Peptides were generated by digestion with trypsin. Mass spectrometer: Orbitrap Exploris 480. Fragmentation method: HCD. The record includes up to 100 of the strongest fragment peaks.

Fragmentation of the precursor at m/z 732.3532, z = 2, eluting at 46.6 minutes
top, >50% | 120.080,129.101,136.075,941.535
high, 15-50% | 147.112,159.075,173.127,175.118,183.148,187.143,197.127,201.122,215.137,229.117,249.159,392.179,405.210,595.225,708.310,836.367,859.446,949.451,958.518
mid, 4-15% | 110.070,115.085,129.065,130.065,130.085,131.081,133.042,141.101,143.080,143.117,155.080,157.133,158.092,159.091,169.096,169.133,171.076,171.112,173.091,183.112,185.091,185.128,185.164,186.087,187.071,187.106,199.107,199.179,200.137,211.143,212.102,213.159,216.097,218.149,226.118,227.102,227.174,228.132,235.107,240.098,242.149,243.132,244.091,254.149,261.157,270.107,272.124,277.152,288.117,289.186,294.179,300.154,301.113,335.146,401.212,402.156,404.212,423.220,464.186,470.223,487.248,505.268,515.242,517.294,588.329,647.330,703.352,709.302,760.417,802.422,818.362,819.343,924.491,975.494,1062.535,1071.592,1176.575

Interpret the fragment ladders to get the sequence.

Precursor (2+) at m/z 732.3532: neutral mass 1462.692 Da.

We read the y series from the C-terminus, starting from water plus a proton (19.018):
y1 175.118: +156.100 = R
y2 335.146: +160.028 = C(+57.02)
y3 464.186: +129.040 = E
y4 595.225: +131.039 = M
y5 708.310: +113.085 = L/I
y6 836.367: +128.057 = Q
y7 949.451: +113.084 = L/I
y8 1062.535: +113.084 = L/I
y9 1176.575: +114.040 = N
Last y ion to whole peptide (MH+): 287.12 = a gap, perhaps M + R, or T + W

Take a proton (1.007) as the start and read the b series from the N-terminus:
b2 159.075: +158.068 = a gap, perhaps A + S, or G + T
b3 288.117: +129.042 = E
b4 402.156: +114.039 = N
b5 515.242: +113.086 = L/I

Together the steps give {158.068}ENLLQLMEC[Carbamidomethyl]R, with each open stretch written as its mass. Mass does not tell L from I, so L stands for either.

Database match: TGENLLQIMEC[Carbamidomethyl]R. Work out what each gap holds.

158.068 Da is TG, whose residues add up to 158.069.
Its calculated mass is 1462.691 Da, and the precursor gives 1462.692.

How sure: confident, 99%
Fragment ions: a2 = 131.08, immonium C(cam) = 133.04, y1-NH3 = 158.09, b2 = 159.08, y1 = 175.12, b3-H2O = 270.11, b3 = 288.12, y2 = 335.15, b4 = 402.16, y3 = 464.19, a5 = 487.25, b5 = 515.24, y4 = 595.23, y5 = 708.31, y6-H2O = 818.36, y6-NH3 = 819.34, y6 = 836.37, y7 = 949.45, y8 = 1062.54, y9 = 1176.58